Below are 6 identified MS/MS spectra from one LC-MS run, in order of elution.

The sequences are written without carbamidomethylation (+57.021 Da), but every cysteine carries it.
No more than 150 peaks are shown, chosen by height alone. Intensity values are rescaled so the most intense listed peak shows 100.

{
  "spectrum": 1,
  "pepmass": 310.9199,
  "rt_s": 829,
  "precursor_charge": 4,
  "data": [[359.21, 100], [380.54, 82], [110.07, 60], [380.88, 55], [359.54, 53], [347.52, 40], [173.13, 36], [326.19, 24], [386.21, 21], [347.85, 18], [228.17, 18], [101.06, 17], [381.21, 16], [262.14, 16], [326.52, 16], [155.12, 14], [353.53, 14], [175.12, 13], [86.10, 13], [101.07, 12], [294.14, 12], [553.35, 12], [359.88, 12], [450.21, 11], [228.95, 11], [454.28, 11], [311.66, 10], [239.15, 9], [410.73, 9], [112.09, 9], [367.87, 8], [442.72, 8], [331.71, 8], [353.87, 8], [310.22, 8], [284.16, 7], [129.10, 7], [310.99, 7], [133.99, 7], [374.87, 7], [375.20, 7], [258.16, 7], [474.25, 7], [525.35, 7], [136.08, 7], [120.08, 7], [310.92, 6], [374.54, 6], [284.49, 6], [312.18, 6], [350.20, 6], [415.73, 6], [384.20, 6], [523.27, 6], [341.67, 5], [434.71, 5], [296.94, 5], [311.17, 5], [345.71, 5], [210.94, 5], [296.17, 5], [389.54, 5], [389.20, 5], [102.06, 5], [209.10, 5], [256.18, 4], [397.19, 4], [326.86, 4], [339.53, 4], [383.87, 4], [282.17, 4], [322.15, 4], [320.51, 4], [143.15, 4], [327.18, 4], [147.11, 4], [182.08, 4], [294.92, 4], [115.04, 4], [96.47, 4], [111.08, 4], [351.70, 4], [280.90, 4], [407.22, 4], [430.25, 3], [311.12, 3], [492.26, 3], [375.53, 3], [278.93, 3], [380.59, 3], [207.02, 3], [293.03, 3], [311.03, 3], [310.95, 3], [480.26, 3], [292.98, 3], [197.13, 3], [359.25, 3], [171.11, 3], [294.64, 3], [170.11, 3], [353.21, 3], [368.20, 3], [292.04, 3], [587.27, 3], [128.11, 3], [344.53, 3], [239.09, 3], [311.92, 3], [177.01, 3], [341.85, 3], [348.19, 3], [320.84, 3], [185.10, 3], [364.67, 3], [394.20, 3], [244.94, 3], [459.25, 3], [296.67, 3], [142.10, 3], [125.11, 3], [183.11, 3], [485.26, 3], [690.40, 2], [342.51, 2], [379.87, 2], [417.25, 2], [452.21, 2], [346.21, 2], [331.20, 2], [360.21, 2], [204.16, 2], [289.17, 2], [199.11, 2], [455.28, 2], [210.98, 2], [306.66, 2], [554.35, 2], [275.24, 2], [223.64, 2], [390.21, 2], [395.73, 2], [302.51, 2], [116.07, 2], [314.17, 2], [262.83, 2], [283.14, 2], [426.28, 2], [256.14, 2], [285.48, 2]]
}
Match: TVRPTVHQM[Oxidation]R 99%
Elemental formula: C51H89N19O15S
Precursor mass error: -0.1 ppm
Intensity explained: 39%
Peak annotations: 101.07 is imm. Q, 110.07 is imm. H, 111.08 is imm. H isotope, 112.09 is imm. R-NH3, 170.11 is b3-H2O++, 173.13 is a2, 175.12 is y1, 183.11 is b2-H2O, 258.16 is y2-CH4SO, 262.14 is y4-CH4SO++, 294.14 is y4++, 294.64 is y4++ isotope, 294.92 is parent-CH4SO++++, 306.66 is parent-NH3++++, 322.15 is y2, 347.52 is y8+++, 347.85 is y8+++ isotope, 348.19 is y8+++ 2nd isotope, 380.54 is y9+++, 380.88 is y9+++ isotope, 381.21 is y9+++ 2nd isotope, 386.21 is y3-CH4SO, 394.20 is y6++, 410.73 is y7-CH4SO++, 426.28 is a4, 442.72 is y7++, 450.21 is y3, 454.28 is b4, 455.28 is b4 isotope, 523.27 is y4-CH4SO, 587.27 is y4

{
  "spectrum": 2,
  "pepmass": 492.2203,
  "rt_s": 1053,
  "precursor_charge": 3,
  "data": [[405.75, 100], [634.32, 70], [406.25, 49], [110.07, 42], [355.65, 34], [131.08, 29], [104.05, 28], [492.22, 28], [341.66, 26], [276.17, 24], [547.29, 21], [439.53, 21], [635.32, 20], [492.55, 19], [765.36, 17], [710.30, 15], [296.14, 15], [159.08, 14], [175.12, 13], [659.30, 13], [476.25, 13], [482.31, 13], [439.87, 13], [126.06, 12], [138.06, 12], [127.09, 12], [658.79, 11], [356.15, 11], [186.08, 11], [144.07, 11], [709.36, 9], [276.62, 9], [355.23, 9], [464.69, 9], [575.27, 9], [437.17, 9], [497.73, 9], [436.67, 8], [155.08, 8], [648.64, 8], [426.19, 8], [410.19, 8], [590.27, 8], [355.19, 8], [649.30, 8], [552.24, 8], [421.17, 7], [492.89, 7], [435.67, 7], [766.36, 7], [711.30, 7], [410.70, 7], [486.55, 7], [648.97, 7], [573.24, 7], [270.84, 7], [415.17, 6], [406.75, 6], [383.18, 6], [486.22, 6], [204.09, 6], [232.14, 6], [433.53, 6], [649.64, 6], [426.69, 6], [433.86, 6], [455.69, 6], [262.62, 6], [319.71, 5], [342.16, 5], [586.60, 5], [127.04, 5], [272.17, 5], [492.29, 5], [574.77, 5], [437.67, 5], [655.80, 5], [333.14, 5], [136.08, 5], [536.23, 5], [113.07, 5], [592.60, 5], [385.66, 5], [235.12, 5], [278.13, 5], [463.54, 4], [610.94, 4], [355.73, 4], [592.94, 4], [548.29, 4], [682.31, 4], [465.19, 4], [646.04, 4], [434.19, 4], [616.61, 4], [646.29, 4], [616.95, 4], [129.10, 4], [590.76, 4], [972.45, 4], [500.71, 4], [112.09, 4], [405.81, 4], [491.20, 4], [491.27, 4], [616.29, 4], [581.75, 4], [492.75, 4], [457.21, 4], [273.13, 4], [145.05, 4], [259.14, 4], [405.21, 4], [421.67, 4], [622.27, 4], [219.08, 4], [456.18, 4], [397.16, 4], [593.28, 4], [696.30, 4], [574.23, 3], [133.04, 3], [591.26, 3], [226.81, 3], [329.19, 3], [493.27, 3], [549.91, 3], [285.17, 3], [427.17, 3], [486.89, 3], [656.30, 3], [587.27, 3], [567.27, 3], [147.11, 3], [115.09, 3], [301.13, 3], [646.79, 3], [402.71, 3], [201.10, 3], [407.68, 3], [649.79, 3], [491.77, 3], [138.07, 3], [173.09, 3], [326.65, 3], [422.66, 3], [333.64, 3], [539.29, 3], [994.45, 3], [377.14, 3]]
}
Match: SAHYNHMSAAETR 99%
Elemental formula: C60H91N21O21S
Precursor mass error: -1.9 ppm
Intensity explained: 44%
Peak annotations: 104.05 is imm. M, 110.07 is imm. H, 112.09 is imm. R-NH3, 131.08 is a2, 136.08 is imm. Y, 159.08 is b2, 175.12 is y1, 219.08 is internal-MS, 259.14 is y2-NH3, 273.13 is internal-HY-CO, 276.17 is y2, 278.13 is b3-H2O, 296.14 is b3, 301.13 is internal-HY, 355.65 is b6++, 356.15 is b6++ isotope, 383.18 is y7++, 405.21 is y3, 415.17 is internal-HYN, 421.17 is b7++, 421.67 is b7++ isotope, 427.17 is internal-HMSA, 439.53 is y11+++, 439.87 is y11+++ isotope, 455.69 is b8-H2O++, 456.18 is b8-H2O++ isotope, 464.69 is b8++, 465.19 is b8++ isotope, 476.25 is y4, 486.22 is parent-H2O+++, 486.55 is parent-NH3+++, 486.89 is parent-NH3+++ isotope, 547.29 is y5, 548.29 is y5 isotope, 552.24 is internal-HYNH, 573.24 is b5, 581.75 is y10-NH3++, 590.27 is y10++, 634.32 is y6, 635.32 is y6 isotope, 649.79 is y11-H2O++, 658.79 is y11++, 659.30 is y11++ isotope, 682.31 is a6, 710.30 is b6, 711.30 is b6 isotope, 765.36 is y7, 766.36 is y7 isotope

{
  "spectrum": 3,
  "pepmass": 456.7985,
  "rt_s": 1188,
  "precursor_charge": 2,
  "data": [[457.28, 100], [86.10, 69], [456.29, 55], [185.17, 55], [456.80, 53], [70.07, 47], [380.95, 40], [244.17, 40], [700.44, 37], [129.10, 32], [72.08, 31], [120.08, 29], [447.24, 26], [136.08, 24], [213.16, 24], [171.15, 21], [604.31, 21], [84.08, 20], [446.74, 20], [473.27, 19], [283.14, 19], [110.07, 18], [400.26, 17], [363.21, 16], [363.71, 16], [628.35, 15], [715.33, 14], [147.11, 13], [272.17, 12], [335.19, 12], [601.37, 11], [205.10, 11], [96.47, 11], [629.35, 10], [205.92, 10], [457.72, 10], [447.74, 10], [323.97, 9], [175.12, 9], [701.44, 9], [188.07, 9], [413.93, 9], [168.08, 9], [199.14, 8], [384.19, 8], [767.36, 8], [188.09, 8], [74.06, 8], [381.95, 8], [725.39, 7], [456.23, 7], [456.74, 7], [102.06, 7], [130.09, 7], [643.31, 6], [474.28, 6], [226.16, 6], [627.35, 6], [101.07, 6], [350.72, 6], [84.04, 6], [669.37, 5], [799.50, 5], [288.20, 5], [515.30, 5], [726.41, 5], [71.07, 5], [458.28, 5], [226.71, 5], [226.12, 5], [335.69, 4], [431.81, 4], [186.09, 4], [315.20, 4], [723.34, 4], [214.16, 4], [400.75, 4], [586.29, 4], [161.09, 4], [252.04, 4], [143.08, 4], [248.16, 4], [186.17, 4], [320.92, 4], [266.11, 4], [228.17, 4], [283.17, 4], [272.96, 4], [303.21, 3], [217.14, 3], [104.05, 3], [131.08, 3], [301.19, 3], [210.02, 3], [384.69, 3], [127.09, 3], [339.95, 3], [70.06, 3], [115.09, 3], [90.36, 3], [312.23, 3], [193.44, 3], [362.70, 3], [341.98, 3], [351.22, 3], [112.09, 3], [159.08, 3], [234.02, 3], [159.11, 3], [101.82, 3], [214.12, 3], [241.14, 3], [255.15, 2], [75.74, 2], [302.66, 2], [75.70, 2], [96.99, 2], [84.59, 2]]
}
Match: IVVKPQTK 95%
Elemental formula: C42H77N11O11
Precursor mass error: +2.2 ppm
Intensity explained: 37%
Peak annotations: 70.07 is imm. P, 71.07 is imm. P isotope, 72.08 is imm. V, 74.06 is imm. T, 84.04 is imm. Q-NH3, 84.08 is imm. K-NH3, 86.10 is imm. L/I, 101.07 is imm. Q, 129.10 is y1-H2O, 130.09 is y1-NH3, 147.11 is y1, 185.17 is a2, 186.17 is a2 isotope, 213.16 is b2, 214.16 is b2 isotope, 248.16 is y2, 301.19 is y5++, 312.23 is b3, 350.72 is y6++, 351.22 is y6++ isotope, 400.26 is y7++, 400.75 is y7++ isotope, 456.80 is parent++, 473.27 is y4, 474.28 is y4 isotope, 601.37 is y5, 700.44 is y6, 701.44 is y6 isotope, 799.50 is y7

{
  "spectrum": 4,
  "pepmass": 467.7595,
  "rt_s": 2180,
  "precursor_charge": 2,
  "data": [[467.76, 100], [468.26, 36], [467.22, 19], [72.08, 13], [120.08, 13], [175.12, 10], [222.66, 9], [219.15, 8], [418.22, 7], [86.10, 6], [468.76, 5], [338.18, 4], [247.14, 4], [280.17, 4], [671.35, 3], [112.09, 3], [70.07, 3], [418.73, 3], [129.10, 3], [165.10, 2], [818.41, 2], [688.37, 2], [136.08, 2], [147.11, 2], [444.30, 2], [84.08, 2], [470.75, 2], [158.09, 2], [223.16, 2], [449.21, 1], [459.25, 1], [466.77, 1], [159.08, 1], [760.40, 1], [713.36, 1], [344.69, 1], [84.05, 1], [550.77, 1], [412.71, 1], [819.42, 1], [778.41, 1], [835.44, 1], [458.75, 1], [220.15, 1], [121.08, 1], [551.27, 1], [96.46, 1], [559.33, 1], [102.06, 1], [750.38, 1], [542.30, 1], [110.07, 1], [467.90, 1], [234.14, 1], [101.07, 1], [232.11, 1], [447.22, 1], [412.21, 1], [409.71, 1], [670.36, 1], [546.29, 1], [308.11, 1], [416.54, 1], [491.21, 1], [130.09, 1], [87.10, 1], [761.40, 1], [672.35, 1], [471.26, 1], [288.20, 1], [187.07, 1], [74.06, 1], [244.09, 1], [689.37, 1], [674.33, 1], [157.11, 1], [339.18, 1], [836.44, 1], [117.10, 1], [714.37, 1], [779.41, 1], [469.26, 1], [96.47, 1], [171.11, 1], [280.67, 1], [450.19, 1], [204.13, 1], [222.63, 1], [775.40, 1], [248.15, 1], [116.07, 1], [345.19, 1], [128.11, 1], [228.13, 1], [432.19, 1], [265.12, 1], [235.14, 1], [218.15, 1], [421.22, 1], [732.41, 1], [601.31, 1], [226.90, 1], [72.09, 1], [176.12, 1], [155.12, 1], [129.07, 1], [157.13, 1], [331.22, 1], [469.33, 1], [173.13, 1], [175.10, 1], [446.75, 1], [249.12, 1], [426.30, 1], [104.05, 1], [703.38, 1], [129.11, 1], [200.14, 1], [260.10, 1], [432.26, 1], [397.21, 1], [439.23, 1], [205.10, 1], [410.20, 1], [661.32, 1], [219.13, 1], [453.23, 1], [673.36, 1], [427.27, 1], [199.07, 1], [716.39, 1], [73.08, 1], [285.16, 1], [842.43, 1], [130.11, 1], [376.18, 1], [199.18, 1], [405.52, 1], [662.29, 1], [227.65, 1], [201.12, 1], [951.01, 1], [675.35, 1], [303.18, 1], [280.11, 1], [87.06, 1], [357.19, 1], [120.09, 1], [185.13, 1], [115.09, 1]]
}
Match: VFEDIRR 99%
Elemental formula: C41H67N13O12
Precursor mass error: +1.3 ppm
Intensity explained: 72%
Peak annotations: 72.08 is imm. V, 73.08 is imm. V isotope, 84.05 is imm. E-H2O, 86.10 is imm. L/I, 87.10 is imm. L/I isotope, 102.06 is imm. E, 112.09 is imm. R-NH3, 120.08 is imm. F, 121.08 is imm. F isotope, 129.11 is imm. R, 157.11 is y1-H2O, 158.09 is y1-NH3, 175.12 is y1, 176.12 is y1 isotope, 219.15 is a2, 220.15 is a2 isotope, 247.14 is b2, 248.15 is b2 isotope, 280.17 is y4++, 280.67 is y4++ isotope, 331.22 is y2, 344.69 is y5++, 345.19 is y5++ isotope, 376.18 is b3, 409.71 is y6-NH3++, 418.22 is y6++, 418.73 is y6++ isotope, 427.27 is y3-NH3, 444.30 is y3, 458.75 is parent-H2O++, 459.25 is parent-NH3++, 467.76 is parent++, 468.26 is parent++ isotope, 468.76 is parent++ 2nd isotope, 469.26 is parent++ 3rd isotope, 491.21 is b4, 542.30 is y4-NH3, 559.33 is y4, 670.36 is y5-H2O, 671.35 is y5-NH3, 672.35 is y5-NH3 isotope, 688.37 is y5, 689.37 is y5 isotope, 732.41 is a6, 760.40 is b6, 761.40 is b6 isotope, 818.41 is y6-NH3, 819.42 is y6-NH3 isotope, 835.44 is y6, 836.44 is y6 isotope
Probably mixed in: DAGFVGADGK [z=2] - 147.11 is y1, 187.07 is b2, 204.13 is y2, 244.09 is b3, 447.22 is y5, 546.29 is y6, 750.38 is y8

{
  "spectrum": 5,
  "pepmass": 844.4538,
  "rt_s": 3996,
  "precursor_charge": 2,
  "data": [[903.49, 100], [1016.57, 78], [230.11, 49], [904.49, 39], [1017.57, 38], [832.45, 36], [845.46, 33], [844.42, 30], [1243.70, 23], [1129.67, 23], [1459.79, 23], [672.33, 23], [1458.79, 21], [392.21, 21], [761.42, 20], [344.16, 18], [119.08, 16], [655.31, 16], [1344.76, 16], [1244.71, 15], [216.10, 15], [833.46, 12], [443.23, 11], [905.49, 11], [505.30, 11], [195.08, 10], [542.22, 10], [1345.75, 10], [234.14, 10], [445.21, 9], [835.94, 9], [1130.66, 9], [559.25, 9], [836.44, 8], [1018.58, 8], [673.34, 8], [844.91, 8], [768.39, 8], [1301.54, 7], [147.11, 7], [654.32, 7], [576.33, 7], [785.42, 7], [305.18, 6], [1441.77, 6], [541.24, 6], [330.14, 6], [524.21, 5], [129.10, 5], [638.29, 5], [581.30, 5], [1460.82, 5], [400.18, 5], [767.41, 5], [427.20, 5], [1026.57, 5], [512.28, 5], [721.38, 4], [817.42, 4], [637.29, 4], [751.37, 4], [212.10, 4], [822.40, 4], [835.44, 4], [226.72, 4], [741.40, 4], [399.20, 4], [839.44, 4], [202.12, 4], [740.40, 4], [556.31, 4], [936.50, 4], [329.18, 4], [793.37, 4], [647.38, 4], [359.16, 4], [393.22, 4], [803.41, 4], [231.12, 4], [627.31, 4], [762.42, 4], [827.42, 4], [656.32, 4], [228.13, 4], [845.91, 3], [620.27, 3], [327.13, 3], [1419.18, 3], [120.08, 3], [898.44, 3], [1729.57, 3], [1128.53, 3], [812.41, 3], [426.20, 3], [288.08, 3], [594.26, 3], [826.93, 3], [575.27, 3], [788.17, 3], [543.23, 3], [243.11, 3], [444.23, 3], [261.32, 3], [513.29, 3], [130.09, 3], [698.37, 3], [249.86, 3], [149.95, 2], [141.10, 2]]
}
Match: TQNTNLIAANAALSASK 99%
Elemental formula: C70H122N22O26
Precursor mass error: +1.8 ppm
Intensity explained: 74%
Peak annotations: 129.10 is y1-H2O, 130.09 is y1-NH3, 147.11 is y1, 202.12 is a2, 212.10 is b2-H2O, 216.10 is internal-NT, 228.13 is internal-NL, 230.11 is b2, 231.12 is b2 isotope, 234.14 is y2, 243.11 is internal-QN, 305.18 is y3, 327.13 is b3-NH3, 329.18 is internal-TNL, 330.14 is internal-NTN, 344.16 is b3, 392.21 is y4, 393.22 is y4 isotope, 427.20 is b4-H2O, 443.23 is internal-NTNL, 444.23 is internal-NTNL isotope, 445.21 is b4, 505.30 is y5, 541.24 is b5-H2O, 542.22 is b5-NH3, 543.23 is b5-NH3 isotope, 559.25 is b5, 576.33 is y6, 647.38 is y7, 654.32 is b6-H2O, 655.31 is b6-NH3, 672.33 is b6, 673.34 is b6 isotope, 721.38 is y15-NH3++, 761.42 is y8, 762.42 is y8 isotope, 767.41 is b7-H2O, 768.39 is b7-NH3, 785.42 is b7, 832.45 is y9, 833.46 is y9 isotope, 835.44 is parent-H2O++, 835.94 is parent-NH3++, 836.44 is parent-NH3++ isotope, 903.49 is y10, 904.49 is y10 isotope, 905.49 is y10 2nd isotope, 1016.57 is y11, 1017.57 is y11 isotope, 1018.58 is y11 2nd isotope, 1129.67 is y12, 1130.66 is y12 isotope, 1243.70 is y13, 1344.76 is y14, 1345.75 is y14 isotope, 1441.77 is y15-NH3, 1458.79 is y15, 1459.79 is y15 isotope

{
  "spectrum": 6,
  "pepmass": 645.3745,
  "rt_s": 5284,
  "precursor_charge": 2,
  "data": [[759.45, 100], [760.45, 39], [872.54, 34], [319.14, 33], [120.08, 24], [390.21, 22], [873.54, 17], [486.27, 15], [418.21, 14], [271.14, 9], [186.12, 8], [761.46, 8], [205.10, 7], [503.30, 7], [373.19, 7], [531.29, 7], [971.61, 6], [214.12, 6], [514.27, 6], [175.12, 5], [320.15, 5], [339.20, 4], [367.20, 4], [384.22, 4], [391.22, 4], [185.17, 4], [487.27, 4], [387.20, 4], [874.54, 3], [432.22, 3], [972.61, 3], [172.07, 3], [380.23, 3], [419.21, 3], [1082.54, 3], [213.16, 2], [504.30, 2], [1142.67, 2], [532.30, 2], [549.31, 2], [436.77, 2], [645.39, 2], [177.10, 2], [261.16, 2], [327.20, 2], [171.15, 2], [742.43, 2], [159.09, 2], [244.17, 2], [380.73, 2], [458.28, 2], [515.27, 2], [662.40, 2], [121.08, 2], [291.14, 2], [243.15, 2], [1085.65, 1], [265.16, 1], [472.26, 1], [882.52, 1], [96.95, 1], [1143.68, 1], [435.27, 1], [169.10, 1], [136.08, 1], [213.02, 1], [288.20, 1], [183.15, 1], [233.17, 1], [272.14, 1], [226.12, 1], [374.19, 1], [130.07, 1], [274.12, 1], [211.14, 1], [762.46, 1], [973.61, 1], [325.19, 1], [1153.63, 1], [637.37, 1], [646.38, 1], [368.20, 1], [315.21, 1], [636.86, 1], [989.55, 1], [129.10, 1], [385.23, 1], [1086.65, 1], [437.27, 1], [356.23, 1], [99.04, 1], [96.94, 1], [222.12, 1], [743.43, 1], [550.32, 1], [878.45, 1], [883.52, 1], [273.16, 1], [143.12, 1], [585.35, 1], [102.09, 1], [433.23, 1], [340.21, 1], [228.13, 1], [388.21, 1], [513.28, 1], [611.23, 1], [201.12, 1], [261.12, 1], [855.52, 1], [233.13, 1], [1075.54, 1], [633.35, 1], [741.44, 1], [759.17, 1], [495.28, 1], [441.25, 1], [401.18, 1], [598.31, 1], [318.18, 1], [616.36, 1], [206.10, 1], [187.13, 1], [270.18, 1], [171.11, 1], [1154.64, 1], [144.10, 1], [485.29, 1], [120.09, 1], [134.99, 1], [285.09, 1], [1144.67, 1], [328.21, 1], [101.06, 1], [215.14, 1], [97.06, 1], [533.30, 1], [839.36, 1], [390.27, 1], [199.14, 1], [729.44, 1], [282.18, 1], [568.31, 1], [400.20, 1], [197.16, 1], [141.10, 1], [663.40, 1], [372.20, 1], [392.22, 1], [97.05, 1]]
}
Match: FGNVLPINFIR 99%
Elemental formula: C62H96N16O14
Precursor mass error: +4.1 ppm
Intensity explained: 81%
Peak annotations: 120.08 is imm. F, 121.08 is imm. F isotope, 172.07 is internal-GN, 175.12 is y1, 177.10 is a2, 183.15 is internal-LP-CO, 185.17 is internal-VL-CO, 186.12 is internal-NV-CO, 187.13 is internal-NV-CO isotope, 205.10 is b2, 206.10 is b2 isotope, 211.14 is internal-LP, 213.16 is internal-VL, 214.12 is internal-NV, 228.13 is internal-IN, 233.17 is internal-FI-CO, 261.16 is internal-FI, 271.14 is internal-GNV, 272.14 is internal-GNV isotope, 288.20 is y2, 291.14 is a3, 319.14 is b3, 320.15 is b3 isotope, 325.19 is internal-PIN, 327.20 is internal-NVL, 328.21 is internal-NVL isotope, 380.23 is y6++, 380.73 is y6++ isotope, 384.22 is internal-GNVL, 385.23 is internal-GNVL isotope, 390.21 is a4, 391.22 is a4 isotope, 392.22 is a4 2nd isotope, 400.20 is b4-H2O, 401.18 is b4-NH3, 418.21 is b4, 419.21 is b4 isotope, 435.27 is y3, 436.77 is y7++, 437.27 is y7++ isotope, 472.26 is internal-PINF, 503.30 is a5, 504.30 is a5 isotope, 514.27 is b5-NH3, 515.27 is b5-NH3 isotope, 531.29 is b5, 532.30 is b5 isotope, 533.30 is b5 2nd isotope, 549.31 is y4, 550.32 is y4 isotope, 636.86 is parent-NH3++, 637.37 is parent-NH3++ isotope, 662.40 is y5, 663.40 is y5 isotope, 741.44 is b7, 742.43 is y6-NH3, 743.43 is y6-NH3 isotope, 759.45 is y6, 760.45 is y6 isotope, 761.46 is y6 2nd isotope, 762.46 is y6 3rd isotope, 855.52 is y7-NH3, 872.54 is y7, 873.54 is y7 isotope, 874.54 is y7 2nd isotope, 971.61 is y8, 972.61 is y8 isotope, 973.61 is y8 2nd isotope, 1085.65 is y9, 1086.65 is y9 isotope, 1142.67 is y10, 1143.68 is y10 isotope, 1144.67 is y10 2nd isotope

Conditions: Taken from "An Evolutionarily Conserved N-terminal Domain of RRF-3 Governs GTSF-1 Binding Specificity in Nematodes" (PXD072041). Species listed for the study: Caenorhabditis briggsae and Pristionchus pacificus. The study tests whether the nematode GTSF-1 binds the RNA-dependent RNA polymerase RRF-3, rather than PIWI, across nematode species, and maps the binding domain. Immunoprecipitation with mass spectrometry of GTSF-1 from gravid adult lysates of C. briggsae and P. pacificus was compared with rabbit IgG control pull-downs or gtsf-1 deletion animals, with 4 biological replicates. The protease here was trypsin. Spectra were acquired by HCD fragmentation; the instrument was Q Exactive Plus.